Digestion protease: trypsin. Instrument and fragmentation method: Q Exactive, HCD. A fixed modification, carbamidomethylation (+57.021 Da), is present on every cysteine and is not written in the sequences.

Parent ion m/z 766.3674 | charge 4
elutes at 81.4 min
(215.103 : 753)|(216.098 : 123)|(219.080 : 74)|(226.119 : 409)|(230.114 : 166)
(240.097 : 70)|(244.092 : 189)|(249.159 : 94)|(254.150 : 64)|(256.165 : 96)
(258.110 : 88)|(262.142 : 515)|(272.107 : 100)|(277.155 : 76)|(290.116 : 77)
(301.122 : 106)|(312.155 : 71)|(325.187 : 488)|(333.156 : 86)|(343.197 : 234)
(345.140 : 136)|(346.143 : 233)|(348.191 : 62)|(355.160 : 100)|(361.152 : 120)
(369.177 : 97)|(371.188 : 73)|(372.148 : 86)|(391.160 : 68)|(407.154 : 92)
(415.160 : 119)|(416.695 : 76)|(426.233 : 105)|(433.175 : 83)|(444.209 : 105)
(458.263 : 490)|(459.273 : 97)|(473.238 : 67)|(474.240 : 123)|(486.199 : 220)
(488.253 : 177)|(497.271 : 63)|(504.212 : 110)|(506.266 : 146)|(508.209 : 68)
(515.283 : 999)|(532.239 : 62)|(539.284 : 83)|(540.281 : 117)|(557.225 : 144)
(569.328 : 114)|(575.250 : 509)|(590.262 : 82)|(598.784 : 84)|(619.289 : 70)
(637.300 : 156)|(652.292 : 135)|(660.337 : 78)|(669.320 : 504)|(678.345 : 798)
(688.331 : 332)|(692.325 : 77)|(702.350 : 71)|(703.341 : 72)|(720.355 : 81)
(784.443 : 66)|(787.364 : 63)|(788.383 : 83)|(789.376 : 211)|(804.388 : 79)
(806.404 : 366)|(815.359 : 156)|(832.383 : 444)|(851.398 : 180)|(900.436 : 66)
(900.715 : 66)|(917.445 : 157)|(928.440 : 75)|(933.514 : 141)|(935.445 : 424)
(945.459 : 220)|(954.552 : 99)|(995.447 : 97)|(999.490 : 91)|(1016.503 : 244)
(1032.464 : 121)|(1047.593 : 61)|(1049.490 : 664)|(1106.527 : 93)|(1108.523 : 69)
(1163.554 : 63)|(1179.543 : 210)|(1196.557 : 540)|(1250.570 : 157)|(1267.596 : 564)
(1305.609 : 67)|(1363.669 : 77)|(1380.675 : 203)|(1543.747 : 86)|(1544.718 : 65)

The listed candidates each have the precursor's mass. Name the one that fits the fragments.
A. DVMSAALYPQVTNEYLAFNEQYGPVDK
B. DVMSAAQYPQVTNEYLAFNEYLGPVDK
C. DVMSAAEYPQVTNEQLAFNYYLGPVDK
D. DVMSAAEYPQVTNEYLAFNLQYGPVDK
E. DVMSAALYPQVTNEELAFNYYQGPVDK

Result: A, DVMSAALYPQVTNEYLAFNEQYGPVDK. Matched ions (b and y): 20 for A, 8 for B, 8 for C, 10 for D and 13 for E.

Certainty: secure
Ions assigned: 515.283 -> y5 | 678.345 -> y6 | 215.103 -> b2 | 1049.490 -> y9 | 1267.596 -> y11 | 1196.557 -> y10 | 262.142 -> y2 | 575.250 -> b6 | 669.320 -> PQVTNE internal | 458.263 -> y4 | 325.187 -> PQV internal | 935.445 -> y8 | 226.119 -> PQ internal | 806.404 -> y7 | 688.331 -> b7 | 343.197 -> y3-H2O | 346.143 -> b3 | 486.199 -> b5-H2O | 789.376 -> y7-NH3 | 1380.675 -> y12 | 244.092 -> NE internal | 851.398 -> b8 | 488.253 -> YPQV internal | 230.114 -> SAA internal | 917.445 -> y8-H2O | 1250.570 -> y11-NH3 | 345.140 -> TNE internal | 216.098 -> TN internal | 1032.464 -> y9-NH3 | 361.152 -> MSAA internal | 415.160 -> b4-H2O | 540.281 -> PQVTN internal | 504.212 -> b5 | 426.233 -> PQVT internal | 444.209 -> VTNE internal | 272.107 -> MSA-H2O internal | 369.177 -> GPVD internal | 256.165 -> AAL internal | 249.159 -> LY-CO internal | 1106.527 -> y19 2+ | 407.154 -> NEY internal | 258.110 -> EQ internal | 333.156 -> AFN internal | 1543.747 -> y13 | 598.784 -> y10 2+ | 433.175 -> b4 | 660.337 -> y6-H2O | 290.116 -> MSA internal | 277.155 -> LY internal | 219.080 -> MS internal | 312.155 -> PVD internal | 240.097 -> EQ-H2O internal | 391.160 -> FNE internal | 254.150 -> GPV internal | 497.271 -> y5-H2O | 348.191 -> ALY internal